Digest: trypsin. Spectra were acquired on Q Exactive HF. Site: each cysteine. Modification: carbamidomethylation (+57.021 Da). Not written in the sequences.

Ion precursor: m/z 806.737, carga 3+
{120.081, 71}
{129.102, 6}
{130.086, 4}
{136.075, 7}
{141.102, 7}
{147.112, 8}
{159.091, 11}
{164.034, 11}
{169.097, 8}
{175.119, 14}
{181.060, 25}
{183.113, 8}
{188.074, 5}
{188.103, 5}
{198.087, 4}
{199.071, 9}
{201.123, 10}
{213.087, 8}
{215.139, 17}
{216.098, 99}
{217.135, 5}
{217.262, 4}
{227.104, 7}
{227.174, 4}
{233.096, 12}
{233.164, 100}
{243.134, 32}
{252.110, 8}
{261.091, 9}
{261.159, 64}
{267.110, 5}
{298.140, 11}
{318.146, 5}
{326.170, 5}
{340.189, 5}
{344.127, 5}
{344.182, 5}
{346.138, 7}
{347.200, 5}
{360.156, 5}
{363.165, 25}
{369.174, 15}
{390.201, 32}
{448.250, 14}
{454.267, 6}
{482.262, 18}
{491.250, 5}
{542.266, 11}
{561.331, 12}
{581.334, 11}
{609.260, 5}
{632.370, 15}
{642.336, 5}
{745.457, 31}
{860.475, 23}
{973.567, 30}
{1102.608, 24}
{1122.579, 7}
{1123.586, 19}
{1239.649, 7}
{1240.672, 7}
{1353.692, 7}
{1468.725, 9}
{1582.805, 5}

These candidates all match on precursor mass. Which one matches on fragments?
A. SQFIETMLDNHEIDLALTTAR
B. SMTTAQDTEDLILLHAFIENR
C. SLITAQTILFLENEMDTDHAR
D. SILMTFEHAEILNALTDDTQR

A
b and y ions matched in the spectrum: 14 for A, 1 for B, 2 for C and 2 for D.

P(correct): 0.99
Fragment assignments: imm F (120.081); y1 (175.119); a2 (188.103); b2-H2O (198.087); b2-NH3 (199.071); int(LT) (215.139); b2 (216.098); int(TM) (233.096); int(FI-CO) (233.164); int(IE) (243.134); int(NH) (252.110); int(FI) (261.159); int(HE) (267.110); int(IET-H2O) (326.170); int(IET) (344.182); b3-NH3 (346.138); y3 (347.200); int(MLD) (360.156); b3 (363.165); int(FIE) (390.201); y4 (448.250); int(FIET) (491.250); y5 (561.331); y6 (632.370); y7 (745.457); y8 (860.475); y9 (973.567); y10 (1102.608); y11 (1239.649); y12 (1353.692); y13 (1468.725)